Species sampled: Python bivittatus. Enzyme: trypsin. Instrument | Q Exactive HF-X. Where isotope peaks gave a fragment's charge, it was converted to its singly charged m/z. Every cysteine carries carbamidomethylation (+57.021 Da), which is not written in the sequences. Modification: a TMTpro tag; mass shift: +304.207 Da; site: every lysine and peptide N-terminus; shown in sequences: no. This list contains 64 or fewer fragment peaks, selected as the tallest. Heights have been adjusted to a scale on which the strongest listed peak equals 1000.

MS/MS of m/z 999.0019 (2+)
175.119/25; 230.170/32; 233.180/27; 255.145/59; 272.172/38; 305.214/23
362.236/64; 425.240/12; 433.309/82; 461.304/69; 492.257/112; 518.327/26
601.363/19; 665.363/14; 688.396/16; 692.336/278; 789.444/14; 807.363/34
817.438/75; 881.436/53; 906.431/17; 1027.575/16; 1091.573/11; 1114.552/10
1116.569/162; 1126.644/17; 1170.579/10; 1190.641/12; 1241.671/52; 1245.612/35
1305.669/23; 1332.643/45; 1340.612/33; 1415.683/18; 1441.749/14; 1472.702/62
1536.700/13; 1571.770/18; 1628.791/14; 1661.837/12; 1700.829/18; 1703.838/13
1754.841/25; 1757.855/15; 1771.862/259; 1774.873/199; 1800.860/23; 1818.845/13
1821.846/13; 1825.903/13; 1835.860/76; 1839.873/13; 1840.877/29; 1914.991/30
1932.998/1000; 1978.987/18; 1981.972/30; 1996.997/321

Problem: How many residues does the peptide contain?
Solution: 16 residues.

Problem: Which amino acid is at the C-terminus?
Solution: Residue: arginine (R).

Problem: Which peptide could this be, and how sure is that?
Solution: {"GVGM(ox)SEPLVDAEGYPR": "confident"}

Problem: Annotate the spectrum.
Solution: [(175.119, "y1"), (272.172, "y2"), (492.257, "y4"), (692.336, "y6"), (807.363, "y7"), (906.431, "y8"), (1116.569, "y10"), (1245.612, "y11"), (1332.643, "y12"), (1536.700, "y14"), (362.236, "b1"), (461.304, "b2"), (518.327, "b3"), (665.363, "b4"), (881.436, "b6"), (1091.573, "b8"), (1190.641, "b9"), (1305.669, "b10"), (255.145, "y2-NH3"), (1415.683, "y13-CH4SO"), (1472.702, "y14-CH4SO"), (1571.770, "y15-CH4SO"), (601.363, "b4-CH4SO"), (688.396, "b5-CH4SO"), (817.438, "b6-CH4SO"), (1027.575, "b8-CH4SO"), (1126.644, "b9-CH4SO"), (1241.671, "b10-CH4SO"), (1441.749, "b12-CH4SO"), (1661.837, "b14-CH4SO"), (433.309, "a2"), (1996.997, "precursor"), (425.240, "internal PLVD"), (305.214, "whole tag")]

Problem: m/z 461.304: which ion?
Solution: Ion b2 is the peak at m/z 461.304: the first 2 residues (GV), charge 1+.

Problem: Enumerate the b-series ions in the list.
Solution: b1, b2, b3, b4, b6, b8, b9 and b10.

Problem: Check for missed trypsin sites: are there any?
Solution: No missed cleavages.